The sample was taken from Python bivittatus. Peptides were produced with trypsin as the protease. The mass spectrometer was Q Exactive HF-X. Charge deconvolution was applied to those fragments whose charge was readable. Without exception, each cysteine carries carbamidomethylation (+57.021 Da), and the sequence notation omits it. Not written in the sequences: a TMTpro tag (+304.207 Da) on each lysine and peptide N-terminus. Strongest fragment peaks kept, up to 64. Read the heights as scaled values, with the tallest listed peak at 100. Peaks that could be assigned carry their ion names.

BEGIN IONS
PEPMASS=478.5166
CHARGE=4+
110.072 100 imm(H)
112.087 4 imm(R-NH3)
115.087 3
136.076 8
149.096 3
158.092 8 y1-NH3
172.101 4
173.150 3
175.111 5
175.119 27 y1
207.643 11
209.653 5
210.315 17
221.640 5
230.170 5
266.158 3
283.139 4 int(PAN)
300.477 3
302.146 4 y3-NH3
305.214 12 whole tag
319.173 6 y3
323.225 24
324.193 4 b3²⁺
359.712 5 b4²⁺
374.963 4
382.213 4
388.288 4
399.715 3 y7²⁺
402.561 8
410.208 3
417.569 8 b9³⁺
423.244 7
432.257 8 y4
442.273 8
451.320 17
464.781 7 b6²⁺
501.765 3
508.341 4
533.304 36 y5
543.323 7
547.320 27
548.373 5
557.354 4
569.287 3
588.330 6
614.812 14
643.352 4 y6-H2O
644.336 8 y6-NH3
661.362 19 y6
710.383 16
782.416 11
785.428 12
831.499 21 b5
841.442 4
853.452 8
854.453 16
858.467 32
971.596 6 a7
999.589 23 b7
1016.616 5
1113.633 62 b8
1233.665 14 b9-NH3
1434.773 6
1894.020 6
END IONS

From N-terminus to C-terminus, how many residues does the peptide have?
The peptide is 15 residues long.

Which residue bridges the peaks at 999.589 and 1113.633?
Subtraction gives 114.044, which matches the residue mass of asparagine (N) (114.043).

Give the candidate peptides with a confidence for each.
1. RGEALPANHQTLGSR (very strong, 99%)

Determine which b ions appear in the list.
b3, b4, b5, b6, b7, b8 and b9.

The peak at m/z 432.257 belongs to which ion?
The peak at m/z 432.257 is y4: the last 4 residues (LGSR), charge 1+.

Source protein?
Basement membrane-specific heparan sulfate proteoglycan core protein (HSPG2, A0A9F5JAX4), residues 2684 to 2698.